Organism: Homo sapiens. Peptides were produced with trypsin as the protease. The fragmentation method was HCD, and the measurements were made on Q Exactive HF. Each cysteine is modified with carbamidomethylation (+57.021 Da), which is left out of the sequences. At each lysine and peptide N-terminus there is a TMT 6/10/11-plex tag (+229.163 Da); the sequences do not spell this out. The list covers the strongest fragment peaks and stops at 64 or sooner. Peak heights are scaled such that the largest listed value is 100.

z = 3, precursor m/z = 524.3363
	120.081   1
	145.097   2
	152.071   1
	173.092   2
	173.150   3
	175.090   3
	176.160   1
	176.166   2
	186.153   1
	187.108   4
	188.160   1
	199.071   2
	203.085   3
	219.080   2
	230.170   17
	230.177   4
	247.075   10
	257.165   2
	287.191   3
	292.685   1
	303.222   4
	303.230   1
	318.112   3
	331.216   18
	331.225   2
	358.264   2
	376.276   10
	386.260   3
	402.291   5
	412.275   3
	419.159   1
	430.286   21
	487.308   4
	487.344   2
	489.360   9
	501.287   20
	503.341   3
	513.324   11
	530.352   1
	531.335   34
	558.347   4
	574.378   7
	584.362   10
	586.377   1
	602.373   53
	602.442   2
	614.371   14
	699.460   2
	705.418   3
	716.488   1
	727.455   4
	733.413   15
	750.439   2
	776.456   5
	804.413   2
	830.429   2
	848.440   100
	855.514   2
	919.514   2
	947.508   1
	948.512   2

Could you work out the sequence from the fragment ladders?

Taking the precursor at m/z 524.3363 with its charge of 3+, we get a neutral mass of 1569.987 Da.

y ions: C-terminus first, starting mass water plus a proton (19.018):
y1 376.276: +357.258 = K(+229.16)
y2 489.360: +113.084 = L/I
y3 602.442: +113.082 = L/I
y4 716.488: +114.046 = N
The last y ion falls 854.51 short of MH+, which corresponds to residues not identified by this step

The b ladder begins at 1.007 (a proton) and is read from the N-terminus:
b1 287.191: +286.184 = G with the terminal +229.16
b2 386.260: +99.069 = V
b3 501.287: +115.027 = D
b4 614.371: +113.084 = L/I
b5 727.455: +113.084 = L/I
b6 855.514: +128.059 = Q

GVDLLQNLIK matches; calculated mass 1569.986 Da. Telling L from I takes more than these masses.

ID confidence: secure, 99%
Fragment assignments: 501.287 is b3, 230.170 is tag ion, 614.371 is b4, 376.276 is y1, 489.360 is y2, 727.455 is b5, 287.191 is b1, 386.260 is b2, 699.460 is y4-NH3, 602.442 is y3, 358.264 is a2, 855.514 is b6, 716.488 is y4, 586.377 is a4